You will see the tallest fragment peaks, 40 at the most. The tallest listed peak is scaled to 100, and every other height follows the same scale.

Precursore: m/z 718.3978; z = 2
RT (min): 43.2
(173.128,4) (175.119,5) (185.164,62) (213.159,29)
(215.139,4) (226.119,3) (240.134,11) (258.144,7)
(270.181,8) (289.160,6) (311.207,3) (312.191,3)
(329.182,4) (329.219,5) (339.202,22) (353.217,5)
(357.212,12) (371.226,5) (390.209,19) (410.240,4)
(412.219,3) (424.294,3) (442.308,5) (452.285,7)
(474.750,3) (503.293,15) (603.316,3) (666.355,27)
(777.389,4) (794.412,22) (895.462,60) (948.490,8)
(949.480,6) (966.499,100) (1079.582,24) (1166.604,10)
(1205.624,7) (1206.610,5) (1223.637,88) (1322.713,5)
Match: LVGSIATQYLTNR
Est. probability: 99%
Lower-ranked matches: none found
PTMs: none
Elemental formula: C63H106N18O20
Mass error: -1.4 ppm
Explained intensity: 94%
From protein: Ubiquitin-conjugating enzyme E2 E3 (UBE2E3, Q969T4)
Species: Homo sapiens
Residues whose order the peaks leave open: none
Annotation:
(173.128,4) [n/a] (175.119,5) [y1+] (185.164,62) [a2+] (213.159,29) [b2+]
(215.139,4) [internal LT] (226.119,3) [n/a] (240.134,11) [internal GSI-H2O] (258.144,7) [internal GSI]
(270.181,8) [b3+] (289.160,6) [y2+] (311.207,3) [n/a] (312.191,3) [n/a]
(329.182,4) [internal LTN] (329.219,5) [a4+] (339.202,22) [b4-H2O+] (353.217,5) [n/a]
(357.212,12) [b4+] (371.226,5) [n/a] (390.209,19) [y3+] (410.240,4) [n/a]
(412.219,3) [n/a] (424.294,3) [n/a] (442.308,5) [n/a] (452.285,7) [b5-H2O+]
(474.750,3) [y8-H2O++] (503.293,15) [y4+] (603.316,3) [y11-H2O++] (666.355,27) [y5+]
(777.389,4) [y6-NH3+] (794.412,22) [y6+] (895.462,60) [y7+] (948.490,8) [y8-H2O+]
(949.480,6) [y8-NH3+] (966.499,100) [y8+] (1079.582,24) [y9+] (1166.604,10) [y10+]
(1205.624,7) [y11-H2O+] (1206.610,5) [y11-NH3+] (1223.637,88) [y11+] (1322.713,5) [y12+]

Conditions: Species of origin: Homo sapiens. The fragmentation method was HCD.